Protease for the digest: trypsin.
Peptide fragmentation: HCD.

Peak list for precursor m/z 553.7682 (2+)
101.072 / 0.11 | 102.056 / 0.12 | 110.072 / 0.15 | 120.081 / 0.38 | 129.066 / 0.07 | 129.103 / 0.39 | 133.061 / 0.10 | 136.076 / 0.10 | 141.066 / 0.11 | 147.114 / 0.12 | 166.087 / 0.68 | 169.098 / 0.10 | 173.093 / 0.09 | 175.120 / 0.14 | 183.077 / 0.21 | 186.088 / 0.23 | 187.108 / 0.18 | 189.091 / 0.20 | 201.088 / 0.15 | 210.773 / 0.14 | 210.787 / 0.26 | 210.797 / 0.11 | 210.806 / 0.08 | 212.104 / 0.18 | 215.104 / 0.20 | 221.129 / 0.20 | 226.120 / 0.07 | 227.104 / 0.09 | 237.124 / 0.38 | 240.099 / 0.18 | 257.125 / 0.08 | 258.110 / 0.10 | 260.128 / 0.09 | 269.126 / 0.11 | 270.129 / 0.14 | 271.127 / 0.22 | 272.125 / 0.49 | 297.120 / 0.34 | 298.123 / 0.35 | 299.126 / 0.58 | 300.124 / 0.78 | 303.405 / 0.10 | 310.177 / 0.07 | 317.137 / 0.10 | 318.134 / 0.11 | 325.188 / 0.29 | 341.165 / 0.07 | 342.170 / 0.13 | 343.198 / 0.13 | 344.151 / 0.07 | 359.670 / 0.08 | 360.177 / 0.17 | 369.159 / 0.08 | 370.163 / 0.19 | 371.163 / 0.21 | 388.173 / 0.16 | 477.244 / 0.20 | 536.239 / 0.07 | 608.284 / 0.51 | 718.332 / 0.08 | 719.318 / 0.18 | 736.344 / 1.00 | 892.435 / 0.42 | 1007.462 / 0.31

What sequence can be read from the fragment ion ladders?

Converting the precursor at m/z 553.7682 (2+) to neutral mass gives 1105.522 Da.

Start at 19.018 (water plus a proton) and follow the y series from the C-terminus:
y1 175.120: +156.102 = R
y 477.244: +302.124 = unidentified residues
y 608.284: +131.040 = M
y 736.344: +128.060 = Q
y 892.435: +156.091 = a gap that fits R, or G + V (order open)
y 1007.462: +115.027 = tentatively D
Difference between MH+ and the last y ion: 99.07 = V

Stepping through the b ions from the N-terminus, beginning from a proton (1.007):
b2 215.104: +214.097 = a gap that fits D + V (order open)
b3 272.125: +57.021 = G

Given the precursor mass, the b ion at 272.125 and the y ion at 736.344 break bonds that are 99.07 apart: V

Sequence with mass gaps: V[115.027]GVQM[302.124]R.

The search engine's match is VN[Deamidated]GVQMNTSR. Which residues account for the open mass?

115.027 Da is N[Deamidated], whose residues add up to 115.027.
302.124 Da is NTS, whose residues add up to 302.123.
Whole peptide: calculated 1105.519 Da, measured 1105.522.

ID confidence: confident, 99%
Fragment annotation: y6 = 736.344 | y5 = 608.284 | b3 = 272.125 | y8 = 892.435 | y9 = 1007.462 | b2 = 215.104 | y4 = 477.244 | y6-17 = 719.318 | a2 = 187.108 | y1 = 175.120 | Imm-Q = 101.072 | y6-18^2 = 359.670 | y6-18 = 718.332